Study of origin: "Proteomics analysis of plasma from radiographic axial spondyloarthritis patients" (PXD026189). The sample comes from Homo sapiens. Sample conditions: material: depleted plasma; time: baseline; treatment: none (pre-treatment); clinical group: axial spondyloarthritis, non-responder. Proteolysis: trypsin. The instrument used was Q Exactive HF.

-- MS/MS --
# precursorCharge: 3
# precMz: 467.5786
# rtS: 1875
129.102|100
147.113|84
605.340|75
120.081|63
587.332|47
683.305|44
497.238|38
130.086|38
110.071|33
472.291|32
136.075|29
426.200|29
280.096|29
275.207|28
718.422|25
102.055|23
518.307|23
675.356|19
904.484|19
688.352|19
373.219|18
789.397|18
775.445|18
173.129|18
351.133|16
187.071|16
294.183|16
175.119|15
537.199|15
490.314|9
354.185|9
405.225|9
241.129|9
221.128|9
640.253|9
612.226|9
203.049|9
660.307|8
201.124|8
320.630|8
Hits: {"TRFISLGEAC(+47.98)KK": 0.90}
Modified residues: trioxidation on C10
Calculated monoisotopic mass: 1399.7129 Da
Precursor error: +0.7 ppm
Explained intensity: 74%
Cleavages seen: 9 of 11
Neutral mass: 1399.714 Da
Order taken from the database: T1-F3
Fragment assignments: y1+ (147.11) | y2+ (275.21) | y3+ (426.20) | y4+ (497.24) | y6+ (683.31) | b3+ (405.23) | b4+ (518.31) | b5+ (605.34) | b6+ (718.42) | b7+ (775.45) | b8+ (904.48) | y1-H2O+ (129.10) | y1-NH3+ (130.09) | b2-NH3+ (241.13) | b5-H2O+ (587.33) | a4+ (490.31) | int. IS-CO (173.13) | int. GE (187.07) | int. IS (201.12) | int. C(+47.98)K (280.10) | int. AC(+47.98)K (351.13) | imm(E) (102.06) | imm(F) (120.08)